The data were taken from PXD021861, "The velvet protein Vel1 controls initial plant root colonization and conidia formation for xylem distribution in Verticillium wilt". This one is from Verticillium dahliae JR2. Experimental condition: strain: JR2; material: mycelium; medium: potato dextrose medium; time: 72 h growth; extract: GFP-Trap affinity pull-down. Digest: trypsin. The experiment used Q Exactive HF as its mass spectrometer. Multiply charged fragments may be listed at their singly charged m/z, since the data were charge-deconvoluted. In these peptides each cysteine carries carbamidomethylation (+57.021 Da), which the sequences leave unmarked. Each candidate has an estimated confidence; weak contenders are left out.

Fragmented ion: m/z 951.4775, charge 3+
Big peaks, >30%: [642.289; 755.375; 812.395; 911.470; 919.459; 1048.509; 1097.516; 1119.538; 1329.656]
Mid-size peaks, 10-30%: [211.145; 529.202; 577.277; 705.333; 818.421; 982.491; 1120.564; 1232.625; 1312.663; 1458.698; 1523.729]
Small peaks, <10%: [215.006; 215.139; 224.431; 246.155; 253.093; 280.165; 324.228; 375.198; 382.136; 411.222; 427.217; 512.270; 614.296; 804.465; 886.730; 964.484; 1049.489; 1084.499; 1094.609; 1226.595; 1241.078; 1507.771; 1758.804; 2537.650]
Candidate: DHEFILGVADPSIEPLAETLQAMEAR - very high, 99%
Mods: none
Theoretical neutral mass: 2851.4062 Da
Bonds covered: 20 of 25
Measured neutral mass: 2851.411 Da
Order not shown by the fragments: D1-H2, P11-I13, A22-M23, A25-R26
What each peak is:
211.145 → internal PL
215.139 → internal TL
246.155 → y2
253.093 → b2
375.198 → y3
382.136 → b3
411.222 → internal EPLA
427.217 → internal PSIE
512.270 → internal PLAET
529.202 → b4
577.277 → y5
614.296 → a5
642.289 → b5
705.333 → y6
755.375 → b6
812.395 → b7
818.421 → y7
911.470 → b8
919.459 → y8
964.484 → b9-H2O
982.491 → b9
1048.509 → y9
1097.516 → b10
1119.538 → y10
1232.625 → y11
1312.663 → y12-NH3
1458.698 → y13
1523.729 → b14